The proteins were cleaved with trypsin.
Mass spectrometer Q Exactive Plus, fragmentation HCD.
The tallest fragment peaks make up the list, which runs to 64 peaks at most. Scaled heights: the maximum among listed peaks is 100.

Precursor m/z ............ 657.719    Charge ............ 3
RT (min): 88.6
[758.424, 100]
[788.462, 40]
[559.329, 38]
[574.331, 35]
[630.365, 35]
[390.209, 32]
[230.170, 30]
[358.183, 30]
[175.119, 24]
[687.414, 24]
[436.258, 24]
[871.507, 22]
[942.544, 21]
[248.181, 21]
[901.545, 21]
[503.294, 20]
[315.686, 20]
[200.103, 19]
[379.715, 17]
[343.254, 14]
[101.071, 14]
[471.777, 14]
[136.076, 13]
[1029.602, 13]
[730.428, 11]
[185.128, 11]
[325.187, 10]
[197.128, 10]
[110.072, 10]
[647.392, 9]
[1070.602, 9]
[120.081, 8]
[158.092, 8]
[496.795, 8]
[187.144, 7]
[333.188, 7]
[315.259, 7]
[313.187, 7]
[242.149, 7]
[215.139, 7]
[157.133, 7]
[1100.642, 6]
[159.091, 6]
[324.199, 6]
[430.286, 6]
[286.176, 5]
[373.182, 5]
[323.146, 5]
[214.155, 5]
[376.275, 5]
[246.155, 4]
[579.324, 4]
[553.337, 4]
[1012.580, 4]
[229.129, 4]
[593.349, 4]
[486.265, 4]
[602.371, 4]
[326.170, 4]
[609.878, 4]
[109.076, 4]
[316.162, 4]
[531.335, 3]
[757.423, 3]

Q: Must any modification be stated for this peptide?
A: Yes, the following: a TMT 6/10/11-plex tag on the N-terminus.

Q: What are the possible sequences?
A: [TMT6plex]-LSEAQLAQLTLALGSAR (confidence 99%)

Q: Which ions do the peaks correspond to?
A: 101.071 [Q immonium], 157.133 [int(LA-28)], 158.092 [y1-17], 175.119 [y1], 185.128 [int(LA)], 187.144 [int(LT-28)], 197.128 [int(LT-18)], 200.103 [int(AQ)], 214.155 [int(QL-28)], 215.139 [int(LT)], 229.129 [y2-17], 230.170 [whole tag], 242.149 [int(QL)], 246.155 [y2], 286.176 [int(TLA)], 313.187 [int(AQL)], 315.259 [a1], 316.162 [y3-17], 333.188 [y3], 343.254 [b1], 373.182 [y4-17], 390.209 [y4], 430.286 [b2], 486.265 [y5-17], 503.294 [y5], 531.335 [a3], 559.329 [b3], 574.331 [y6], 602.371 [a4], 630.365 [b4], 687.414 [y7], 730.428 [a5], 758.424 [b5], 788.462 [y8], 871.507 [b6], 901.545 [y9], 942.544 [b7], 1012.580 [y10-17], 1029.602 [y10], 1070.602 [b8], 1100.642 [y11]